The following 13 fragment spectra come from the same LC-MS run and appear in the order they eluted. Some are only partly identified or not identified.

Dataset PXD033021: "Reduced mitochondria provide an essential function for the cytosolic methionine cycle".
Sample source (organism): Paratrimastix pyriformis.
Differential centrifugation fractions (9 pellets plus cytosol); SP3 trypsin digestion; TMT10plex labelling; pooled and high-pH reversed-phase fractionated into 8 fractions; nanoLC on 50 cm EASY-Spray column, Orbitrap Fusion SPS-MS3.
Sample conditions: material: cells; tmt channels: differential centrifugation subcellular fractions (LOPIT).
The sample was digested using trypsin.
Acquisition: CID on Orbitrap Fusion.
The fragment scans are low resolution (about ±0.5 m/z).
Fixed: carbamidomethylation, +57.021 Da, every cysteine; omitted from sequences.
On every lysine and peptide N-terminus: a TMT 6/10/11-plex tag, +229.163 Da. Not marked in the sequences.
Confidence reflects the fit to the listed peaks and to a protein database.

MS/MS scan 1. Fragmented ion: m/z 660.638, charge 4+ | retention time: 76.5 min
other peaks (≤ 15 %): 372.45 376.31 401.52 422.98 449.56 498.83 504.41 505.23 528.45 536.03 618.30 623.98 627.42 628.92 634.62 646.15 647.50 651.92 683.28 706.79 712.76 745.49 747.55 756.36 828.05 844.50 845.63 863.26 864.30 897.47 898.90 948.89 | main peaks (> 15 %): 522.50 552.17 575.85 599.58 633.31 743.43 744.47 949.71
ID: KVDTPAPATATAAAATPAAQK (prob. 99%)
Ions assigned:
- 376.31: y1
- 504.41: y2
- 646.15: y4
- 743.43: y5
- 372.45: y5 2+
- 844.50: y6
- 536.03: b6 2+
- 756.36: b11 2+
- 863.26: b14 2+
- 898.90: b15 2+
- 897.47: y7-H2O
- 505.23: y2 iso1
- 744.47: y5 iso1
- 845.63: y6 iso1

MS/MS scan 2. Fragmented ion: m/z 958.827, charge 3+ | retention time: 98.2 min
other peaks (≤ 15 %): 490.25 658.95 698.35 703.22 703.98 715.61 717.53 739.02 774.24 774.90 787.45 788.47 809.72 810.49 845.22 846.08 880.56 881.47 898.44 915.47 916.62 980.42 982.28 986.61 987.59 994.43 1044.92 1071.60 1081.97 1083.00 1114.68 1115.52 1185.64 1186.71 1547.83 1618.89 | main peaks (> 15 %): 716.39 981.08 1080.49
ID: EYSAEAGGPATAAAAAAAQAQAPEGGK (prob. 90%)
Ions assigned:
- 716.39: y5
- 787.45: y6
- 915.47: y7
- 986.61: y8
- 1114.68: y9
- 1185.64: y10
- 880.56: b6
- 994.43: b8
- 703.22: b13 2+
- 739.02: b14 2+
- 1547.83: b15
- 774.24: b15 2+
- 980.42: b20 2+
- 1080.49: b22 2+
- 717.53: y5 iso1
- 788.47: y6 iso1
- 916.62: y7 iso1
- 987.59: y8 iso1
- 1115.52: y9 iso1
- 1186.71: y10 iso1

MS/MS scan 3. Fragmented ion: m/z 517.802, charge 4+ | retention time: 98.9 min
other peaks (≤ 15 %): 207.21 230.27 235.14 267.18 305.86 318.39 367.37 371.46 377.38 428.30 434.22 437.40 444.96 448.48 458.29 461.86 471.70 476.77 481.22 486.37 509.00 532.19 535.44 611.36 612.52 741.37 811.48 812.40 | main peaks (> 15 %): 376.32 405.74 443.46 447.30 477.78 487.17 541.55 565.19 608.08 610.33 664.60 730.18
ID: IDHKFDLMYAK (prob. 99%)
Ions assigned:
- 376.32: y1
- 447.30: y2
- 610.33: y3
- 305.86: y3 2+
- 741.37: y4
- 371.46: y4 2+
- 367.37: b5 3+
- 608.08: b6 2+
- 405.74: b6 3+
- 664.60: b7 2+
- 443.46: b7 3+
- 730.18: b8 2+
- 487.17: b8 3+
- 811.48: b9 2+
- 565.19: b10 3+
- 541.55: b9 3+ or b5-H2O 2+
- 377.38: y1 iso1
- 448.48: y2 iso1
- 611.36: y3 iso1

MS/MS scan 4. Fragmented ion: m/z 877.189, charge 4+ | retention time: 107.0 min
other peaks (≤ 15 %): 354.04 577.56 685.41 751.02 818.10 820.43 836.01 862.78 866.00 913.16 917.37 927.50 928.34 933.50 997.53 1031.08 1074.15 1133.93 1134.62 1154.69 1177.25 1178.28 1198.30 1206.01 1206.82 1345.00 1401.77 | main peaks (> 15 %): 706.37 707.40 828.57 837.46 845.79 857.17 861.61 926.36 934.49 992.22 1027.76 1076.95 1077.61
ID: TTGM(ox)VM(ox)DSGDGVTHTVPIYEGYNLPHAILR (prob. 90%)
Ions assigned:
- 706.37: y6
- 933.50: y8
- 577.56: y10 2+
- 828.57: y14 2+
- 751.02: y20 3+
- 926.36: b16 2+
- 1031.08: b18 2+
- 1177.25: b20 2+
- 1206.01: b21 2+
- 997.53: b7 or y17 2+
- 707.40: y6 iso1

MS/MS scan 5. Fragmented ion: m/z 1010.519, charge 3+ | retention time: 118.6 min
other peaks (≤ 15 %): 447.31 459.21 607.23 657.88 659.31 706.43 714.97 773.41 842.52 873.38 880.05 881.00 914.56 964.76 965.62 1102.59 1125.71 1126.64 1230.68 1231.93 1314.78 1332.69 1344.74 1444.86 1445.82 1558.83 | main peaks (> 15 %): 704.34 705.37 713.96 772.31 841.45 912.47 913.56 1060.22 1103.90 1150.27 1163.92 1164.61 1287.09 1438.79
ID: GGDVTITNDGATILESMNVAHPCAK (prob. 99%)
Ions assigned:
- 447.31: y2
- 607.23: y3
- 704.34: y4
- 841.45: y5
- 912.47: y6
- 1125.71: y8
- 964.76: y16 2+
- 459.21: b3
- 659.31: b5
- 772.31: b6
- 873.38: b7
- 1102.59: b9
- 1230.68: b11
- 1444.86: b13
- 1163.92: b21 2+
- 713.96: b13-H2O 2+ or y18-H2O 3+
- 705.37: y4 iso1
- 773.41: b6 iso1
- 842.52: y5 iso1
- 1126.64: y8 iso1
- 1445.82: b13 iso1

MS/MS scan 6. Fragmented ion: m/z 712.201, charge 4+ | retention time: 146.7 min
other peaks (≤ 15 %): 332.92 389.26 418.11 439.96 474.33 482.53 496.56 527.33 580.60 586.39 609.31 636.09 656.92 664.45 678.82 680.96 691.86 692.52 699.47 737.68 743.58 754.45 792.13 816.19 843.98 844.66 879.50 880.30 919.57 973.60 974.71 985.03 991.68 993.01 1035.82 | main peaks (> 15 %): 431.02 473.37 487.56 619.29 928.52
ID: LLAHITIPAGGVLPNIHSILLPK (prob. 99%)
Ions assigned:
- 473.37: y2
- 586.39: y3
- 699.47: y4
- 680.96: y10 2+
- 737.68: y11 2+
- 843.98: y14 2+
- 879.50: y15 2+
- 928.52: y16 2+
- 619.29: y16 3+
- 527.33: b3
- 664.45: b4
- 332.92: b4 2+
- 389.26: b5 2+
- 439.96: b6 2+
- 991.68: b7
- 496.56: b7 2+
- 754.45: b20 3+
- 431.02: b6-H2O 2+
- 973.60: b7-H2O
- 487.56: b7-H2O 2+
- 792.13: b14 2+ or b21 3+
- 474.33: y2 iso1

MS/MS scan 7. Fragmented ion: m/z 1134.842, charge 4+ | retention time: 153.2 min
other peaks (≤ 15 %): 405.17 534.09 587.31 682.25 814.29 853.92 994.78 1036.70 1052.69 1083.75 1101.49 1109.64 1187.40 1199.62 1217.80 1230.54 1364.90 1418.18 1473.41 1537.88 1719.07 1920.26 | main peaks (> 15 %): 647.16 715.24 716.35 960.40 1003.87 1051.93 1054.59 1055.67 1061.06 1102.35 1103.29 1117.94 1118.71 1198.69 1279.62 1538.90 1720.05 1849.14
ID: VAM(ox)QDATAQMAVLQFINSGLPQTAVPATVHCDHLIDAK (prob. 30%); else VAMQDATAQM(ox)AVLQFINSGLPQTAVPATVHCDHLIDAK (prob. 30%); else anything else (prob. 40%)
The doubt is over which residue is modified.
Ions assigned, taking the likeliest candidate:
- 1101.49: y18 2+
- 1230.54: y21 2+
- 1537.88: y11 or y26 2+

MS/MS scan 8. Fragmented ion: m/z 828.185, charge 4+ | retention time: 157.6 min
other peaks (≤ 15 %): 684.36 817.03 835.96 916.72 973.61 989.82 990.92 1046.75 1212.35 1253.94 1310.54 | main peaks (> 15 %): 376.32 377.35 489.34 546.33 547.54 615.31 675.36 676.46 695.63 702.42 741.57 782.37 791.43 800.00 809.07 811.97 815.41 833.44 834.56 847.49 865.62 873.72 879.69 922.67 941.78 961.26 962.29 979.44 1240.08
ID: SGAAVSMPGMM(ox)DTVLNLGLNDTTIEGLK (prob. 45%); else SGAAVSMPGM(ox)MDTVLNLGLNDTTIEGLK (prob. 40%); else anything else (prob. 15%)
The doubt is over which residue is modified.
Ions assigned, taking the likeliest candidate:
- 376.32: y1
- 489.34: y2
- 546.33: y3
- 675.36: y4
- 695.63: y11 2+
- 809.07: y13 2+
- 865.62: y14 2+
- 615.31: b5
- 702.42: b6
- 833.44: b7
- 741.57: b13 2+
- 847.49: b15 2+
- 961.26: b17 2+
- 989.82: b18 2+
- 973.61: y7-NH3
- 684.36: b6-H2O
- 815.41: b7-H2O
- 377.35: y1 iso1
- 676.46: y4 iso1
- 834.56: b7 iso1

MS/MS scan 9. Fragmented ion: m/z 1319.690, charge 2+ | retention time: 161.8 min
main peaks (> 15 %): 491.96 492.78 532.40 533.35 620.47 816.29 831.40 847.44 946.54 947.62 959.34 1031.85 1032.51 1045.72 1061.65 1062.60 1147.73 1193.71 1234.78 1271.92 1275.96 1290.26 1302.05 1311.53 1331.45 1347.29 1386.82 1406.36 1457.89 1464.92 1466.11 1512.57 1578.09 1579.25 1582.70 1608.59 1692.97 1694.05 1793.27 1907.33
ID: FDGALNVDITEFQTNLVPYPR (prob. 99%)
Ions assigned:
- 532.40: y4
- 959.34: y8
- 1234.78: y10
- 1464.92: y12
- 1578.09: y13
- 1692.97: y14
- 1045.72: y18 2+
- 620.47: b4
- 847.44: b6
- 946.54: b7
- 1061.65: b8
- 1275.96: b10
- 1386.82: b11-H2O
- 947.62: b7 iso1
- 1062.60: b8 iso1
- 1466.11: y12 iso1
- 1579.25: y13 iso1

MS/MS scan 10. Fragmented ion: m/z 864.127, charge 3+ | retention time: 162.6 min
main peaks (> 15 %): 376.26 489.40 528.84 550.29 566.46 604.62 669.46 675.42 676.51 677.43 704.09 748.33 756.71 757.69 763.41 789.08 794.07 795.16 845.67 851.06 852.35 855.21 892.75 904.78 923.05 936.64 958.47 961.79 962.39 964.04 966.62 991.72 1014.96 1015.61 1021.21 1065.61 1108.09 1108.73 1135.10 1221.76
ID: IPGIVEGGCASVGVESTVVDLFR (prob. 90%)
Ions assigned:
- 550.29: y4
- 748.33: y6
- 936.64: y8
- 1065.61: y9
- 1221.76: y11
- 763.41: b14 2+
- 1021.21: b19 2+
- 1135.10: b21 2+

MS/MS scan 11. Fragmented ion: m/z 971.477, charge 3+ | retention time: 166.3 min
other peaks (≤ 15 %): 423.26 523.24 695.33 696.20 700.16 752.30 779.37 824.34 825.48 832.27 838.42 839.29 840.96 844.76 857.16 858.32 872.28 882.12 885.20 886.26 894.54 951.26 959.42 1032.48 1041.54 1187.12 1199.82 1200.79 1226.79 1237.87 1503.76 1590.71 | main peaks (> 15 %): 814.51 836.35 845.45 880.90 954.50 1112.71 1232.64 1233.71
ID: FFGFEMMLPMNTGAEGVETAM(ox)K (prob. 90%)
Ions assigned:
- 523.24: y2
- 695.33: y4
- 824.34: y5
- 840.96: y14 2+
- 1232.64: b8
- 838.42: b12 2+
- 696.20: y4 iso1
- 825.48: y5 iso1
- 1233.71: b8 iso1

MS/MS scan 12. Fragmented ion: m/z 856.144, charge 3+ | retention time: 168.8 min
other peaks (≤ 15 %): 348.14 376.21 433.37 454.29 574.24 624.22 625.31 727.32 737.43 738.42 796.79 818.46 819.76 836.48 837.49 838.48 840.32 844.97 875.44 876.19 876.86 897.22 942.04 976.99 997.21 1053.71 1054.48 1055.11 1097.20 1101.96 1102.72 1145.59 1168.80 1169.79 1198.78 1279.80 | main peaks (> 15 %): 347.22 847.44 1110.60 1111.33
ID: ITGLILTQVGSGPQVVAEGGIPCA (prob. 90%)
Ions assigned:
- 347.22: y3
- 574.24: y6
- 1168.80: b9
- 847.44: b15 2+
- 897.22: b16 2+
- 997.21: b18 2+
- 1054.48: b20 2+
- 1110.60: b21 2+
- 1101.96: b21-H2O 2+
- 1169.79: b9 iso1

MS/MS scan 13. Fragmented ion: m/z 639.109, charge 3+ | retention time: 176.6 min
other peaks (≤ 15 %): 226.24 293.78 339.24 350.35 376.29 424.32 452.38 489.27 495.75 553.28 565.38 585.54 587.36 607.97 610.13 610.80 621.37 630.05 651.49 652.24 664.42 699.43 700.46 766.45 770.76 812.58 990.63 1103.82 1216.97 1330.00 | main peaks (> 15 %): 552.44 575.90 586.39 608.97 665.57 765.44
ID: ILPVIPQLIIPIK (prob. 99%)
Ions assigned:
- 376.29: y1
- 586.39: y3
- 293.78: y3 2+
- 699.43: y4
- 350.35: y4 2+
- 812.58: y5
- 575.90: y8 2+
- 765.44: b5
- 990.63: b7
- 495.75: b7 2+
- 552.44: b8 2+
- 608.97: b9 2+
- 665.57: b10 2+
- 587.36: y3 iso1
- 700.46: y4 iso1
- 766.45: b5 iso1